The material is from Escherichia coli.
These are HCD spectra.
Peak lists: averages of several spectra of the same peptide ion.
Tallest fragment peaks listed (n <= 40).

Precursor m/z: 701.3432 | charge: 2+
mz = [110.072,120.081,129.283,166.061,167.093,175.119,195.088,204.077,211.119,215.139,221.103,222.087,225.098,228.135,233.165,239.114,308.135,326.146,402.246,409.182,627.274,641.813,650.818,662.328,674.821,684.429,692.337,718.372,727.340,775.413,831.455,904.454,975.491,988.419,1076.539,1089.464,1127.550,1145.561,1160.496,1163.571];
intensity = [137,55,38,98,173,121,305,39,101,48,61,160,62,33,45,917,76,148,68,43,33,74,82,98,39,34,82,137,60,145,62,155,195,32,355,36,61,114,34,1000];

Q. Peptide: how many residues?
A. Residues: 12.

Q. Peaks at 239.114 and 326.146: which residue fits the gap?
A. The gap comes to 87.032. The residue that fits is serine (S), residue mass 87.032.

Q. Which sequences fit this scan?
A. THSTAEIMENIR - 99%

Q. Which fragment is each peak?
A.
* 175.119 = y1
* 402.246 = y3
* 662.328 = y5
* 775.413 = y6
* 904.454 = y7
* 975.491 = y8
* 1076.539 = y9
* 1163.571 = y10
* 650.818 = y11^2
* 239.114 = b2
* 326.146 = b3
* 627.274 = b6
* 1145.561 = y10-18
* 641.813 = y11-18^2
* 221.103 = b2-18
* 308.135 = b3-18
* 409.182 = b4-18
* 211.119 = a2
* 692.337 = prec-18^2
* 225.098 = int HS
* 228.135 = int NI
* 110.072 = immonium H

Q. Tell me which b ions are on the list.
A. b2, b3 and b6.